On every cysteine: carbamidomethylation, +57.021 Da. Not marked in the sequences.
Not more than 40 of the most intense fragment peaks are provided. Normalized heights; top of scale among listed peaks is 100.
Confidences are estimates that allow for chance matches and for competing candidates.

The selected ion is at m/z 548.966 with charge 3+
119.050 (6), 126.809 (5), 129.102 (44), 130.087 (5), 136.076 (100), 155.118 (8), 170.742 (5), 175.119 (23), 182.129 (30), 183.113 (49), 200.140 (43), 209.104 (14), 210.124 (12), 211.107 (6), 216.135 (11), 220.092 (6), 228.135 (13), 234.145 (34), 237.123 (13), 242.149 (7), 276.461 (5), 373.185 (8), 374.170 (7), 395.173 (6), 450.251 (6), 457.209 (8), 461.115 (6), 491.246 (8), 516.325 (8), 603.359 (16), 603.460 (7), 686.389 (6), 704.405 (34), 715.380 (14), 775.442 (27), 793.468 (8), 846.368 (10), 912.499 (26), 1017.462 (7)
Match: QVYTLQHATSGGKVR (confident, 99%)
Elemental formula: C71H117N23O22
Monoisotopic mass: 1643.8744 Da
Share of listed intensity explained: 56%
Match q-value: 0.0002
Protein's organism: Leishmania tarentolae
Measured neutral mass: 1643.876 Da
Peak annotations: 136.076: imm(Y), 175.119: y(1)+, 200.140: a(2)+, 209.104: int(HA), 210.124: b(2)-H2O+, 211.107: b(2)-NH3+, 228.135: b(2)+, 242.149: int(LQ), 373.185: b(3)-H2O+, 374.170: b(3)-NH3+, 516.325: y(5)+, 603.359: y(6)+, 686.389: y(7)-H2O+, 704.405: y(7)+, 715.380: b(6)-H2O+, 775.442: y(8)+, 912.499: y(9)+

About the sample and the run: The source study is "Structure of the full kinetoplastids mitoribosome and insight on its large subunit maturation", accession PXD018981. Species in the dataset: Leishmania tarentolae and Trypanosoma cruzi cruzi. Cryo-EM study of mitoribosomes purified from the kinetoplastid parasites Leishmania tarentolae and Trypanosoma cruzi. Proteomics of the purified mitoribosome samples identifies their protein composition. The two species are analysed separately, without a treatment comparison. Digest: trypsin. Instrument and fragmentation method: Q Exactive, HCD.